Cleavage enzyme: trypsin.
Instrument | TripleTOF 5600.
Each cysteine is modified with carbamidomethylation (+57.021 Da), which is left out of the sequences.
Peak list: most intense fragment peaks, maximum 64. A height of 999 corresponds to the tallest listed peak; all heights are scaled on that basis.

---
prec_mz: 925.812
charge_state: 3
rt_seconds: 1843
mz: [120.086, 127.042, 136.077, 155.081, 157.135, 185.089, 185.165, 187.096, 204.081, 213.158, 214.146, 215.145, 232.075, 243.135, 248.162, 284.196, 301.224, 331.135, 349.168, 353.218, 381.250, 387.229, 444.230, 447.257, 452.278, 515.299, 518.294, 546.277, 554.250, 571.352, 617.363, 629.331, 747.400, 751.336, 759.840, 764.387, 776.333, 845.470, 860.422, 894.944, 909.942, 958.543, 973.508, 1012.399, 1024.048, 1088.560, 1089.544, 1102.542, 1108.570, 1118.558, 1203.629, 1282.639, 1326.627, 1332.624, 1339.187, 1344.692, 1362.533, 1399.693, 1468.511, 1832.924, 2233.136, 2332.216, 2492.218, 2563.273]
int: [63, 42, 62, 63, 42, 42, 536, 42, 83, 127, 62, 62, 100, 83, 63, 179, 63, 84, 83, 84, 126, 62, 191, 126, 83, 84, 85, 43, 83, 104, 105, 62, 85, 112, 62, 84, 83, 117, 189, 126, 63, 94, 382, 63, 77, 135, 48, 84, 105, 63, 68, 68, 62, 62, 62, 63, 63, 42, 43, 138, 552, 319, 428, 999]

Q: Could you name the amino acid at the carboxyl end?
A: K, that is, lysine.

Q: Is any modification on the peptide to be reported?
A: None.

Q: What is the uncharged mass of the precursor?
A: Computed: 2774.414 Da. Method: (m/z − 1.00728) × 3.

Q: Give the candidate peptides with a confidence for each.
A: {"VIACVGETLEQRESGSTIEVVAAQTK": "high, 99%"}

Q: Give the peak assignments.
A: 248.16 [y2], 447.26 [y4], 518.29 [y5], 617.36 [y6], 845.47 [y8], 958.54 [y9], 1832.92 [y17], 973.51 [y18(2+)], 1024.05 [y19(2+)], 1088.56 [y20(2+)], 2233.14 [y21], 2332.22 [y22], 2492.22 [y23], 2563.27 [y24], 213.16 [b2], 284.20 [b3], 444.23 [b4], 1108.57 [y21-NH3(2+)], 185.17 [a2], 204.08 [internal-AC-CO], 232.08 [internal-AC], 243.14 [internal-LE]

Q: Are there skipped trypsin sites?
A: Yes, 1: after R12.

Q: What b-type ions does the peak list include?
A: b2, b3 and b4.